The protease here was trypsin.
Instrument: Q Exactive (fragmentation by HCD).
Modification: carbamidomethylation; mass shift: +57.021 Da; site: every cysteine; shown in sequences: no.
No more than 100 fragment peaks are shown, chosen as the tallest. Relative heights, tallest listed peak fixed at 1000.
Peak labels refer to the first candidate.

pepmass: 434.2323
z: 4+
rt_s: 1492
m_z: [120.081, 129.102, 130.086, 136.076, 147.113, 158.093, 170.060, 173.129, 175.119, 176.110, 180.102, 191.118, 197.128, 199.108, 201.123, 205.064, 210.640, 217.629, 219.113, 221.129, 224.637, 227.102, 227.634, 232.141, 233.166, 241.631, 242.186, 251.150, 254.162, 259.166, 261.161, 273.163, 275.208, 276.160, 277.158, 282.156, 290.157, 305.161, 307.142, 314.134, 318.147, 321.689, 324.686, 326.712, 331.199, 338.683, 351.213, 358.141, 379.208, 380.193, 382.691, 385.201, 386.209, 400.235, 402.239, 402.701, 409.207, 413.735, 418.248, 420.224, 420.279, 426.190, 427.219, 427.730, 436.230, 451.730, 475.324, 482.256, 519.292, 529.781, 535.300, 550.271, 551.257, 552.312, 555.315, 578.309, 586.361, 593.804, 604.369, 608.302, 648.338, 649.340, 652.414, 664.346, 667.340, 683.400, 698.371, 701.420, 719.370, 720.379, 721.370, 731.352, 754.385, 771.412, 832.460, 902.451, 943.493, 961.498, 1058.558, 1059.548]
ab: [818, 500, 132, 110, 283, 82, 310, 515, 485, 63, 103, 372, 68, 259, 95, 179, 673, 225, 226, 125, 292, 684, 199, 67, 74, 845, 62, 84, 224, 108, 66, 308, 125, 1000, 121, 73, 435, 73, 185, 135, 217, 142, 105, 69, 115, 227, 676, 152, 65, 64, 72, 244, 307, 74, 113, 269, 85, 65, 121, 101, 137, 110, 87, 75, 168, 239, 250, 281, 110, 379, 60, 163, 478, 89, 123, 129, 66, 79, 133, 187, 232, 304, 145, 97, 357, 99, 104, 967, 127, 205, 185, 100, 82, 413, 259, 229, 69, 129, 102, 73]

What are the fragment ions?
147.113 is y1 +K, 275.208 is y2 +K, 475.324 is y4 +SL, 604.369 is y5 +E, 701.420 is y6 +P, 351.213 is y6++, 832.460 is y7 +M, 961.498 is y8 +E, 1058.558 is y9 +P, 529.781 is y9++, 578.309 is y10++ +P, 385.201 is b3 +MPR, 482.256 is b4 +P, 241.631 is b4++, 290.157 is b5++ +P, 338.683 is b6++ +P, 902.451 is b8 +PE, 451.730 is b8++, 129.102 is y1-H2O, 130.086 is y1-NH3, 586.361 is y5-H2O, 943.493 is y8-H2O, 314.134 is internal PES, 358.141 is internal PEM, 427.219 is internal PESL, 555.315 is internal PESLK

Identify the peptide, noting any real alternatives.
MPRPPPPEMPESLKK
Chance of being right: 0.99

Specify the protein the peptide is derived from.
Phosphate carrier protein, mitochondrial (PSYICH_LOCUS10492, A0A9P0CVK1), residues 338 to 352.

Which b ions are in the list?
b3, b4, b5, b6 and b8.

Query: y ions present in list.
y1, y2, y4, y5, y6, y7, y8, y9 and y10.